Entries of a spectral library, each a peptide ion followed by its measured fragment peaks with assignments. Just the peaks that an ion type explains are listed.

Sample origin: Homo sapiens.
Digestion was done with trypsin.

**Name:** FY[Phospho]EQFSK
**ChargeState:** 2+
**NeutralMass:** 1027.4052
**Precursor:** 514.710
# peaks
363.11[38.0] "a2+"; 381.21[30.9] "y3+"; 391.11[35.4] "b2+"
405.18[6.7] "internal EQF"; 491.26[14.1] "y4-H2O+"; 492.15[14.2] "a3+"
492.24[19.3] "y4-NH3+"; 509.27[5.3] "y4+"; 520.15[36.9] "b3+"
620.31[29.2] "y5-H2O+"; 638.32[52.1] "y5+"; 648.21[37.8] "b4+"
767.28[11.9] "a5+"; 795.27[14.1] "b5+"; 863.33[21.7] "y6-H2O+"
864.30[5.1] "b6-H2O+"; 881.34[100.0] "y6+"
How sure: very strong

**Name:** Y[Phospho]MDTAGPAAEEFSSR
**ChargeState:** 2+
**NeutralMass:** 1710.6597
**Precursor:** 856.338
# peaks
347.08[4.6] "a2+"; 349.19[3.8] "y3+"; 375.08[4.6] "b2+"
573.14[10.3] "b4-H2O+"; 591.15[11.5] "b4+"; 625.29[5.4] "y5+"
644.18[23.6] "b5-H2O+"; 662.19[26.4] "b5+"; 701.21[10.1] "b6-H2O+"
719.21[18.6] "b6+"; 754.34[40.6] "y6+"; 825.38[19.3] "y7+"
896.41[7.2] "y8+"; 958.34[11.0] "b9+"; 993.46[40.3] "y9+"
1050.49[83.6] "y10+"; 1121.53[15.4] "y11+"; 1222.58[4.4] "y12+"
1337.61[18.6] "y13+"; 1711.66[100.0] "parent+"
How sure: very strong

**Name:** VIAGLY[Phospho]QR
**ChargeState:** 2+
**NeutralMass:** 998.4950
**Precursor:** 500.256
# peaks
330.15[1.1] "y4++"; 414.14[1.4] "internal GLY[Phospho]"; 485.18[1.2] "internal LY[Phospho]Q"
546.21[12.1] "y3+"; 659.29[4.0] "y4+"; 699.29[1.1] "y5-NH3+"
716.31[29.5] "y5+"; 770.33[2.6] "y6-NH3+"; 787.35[100.0] "y6+"
900.43[2.1] "y7+"
How sure: very strong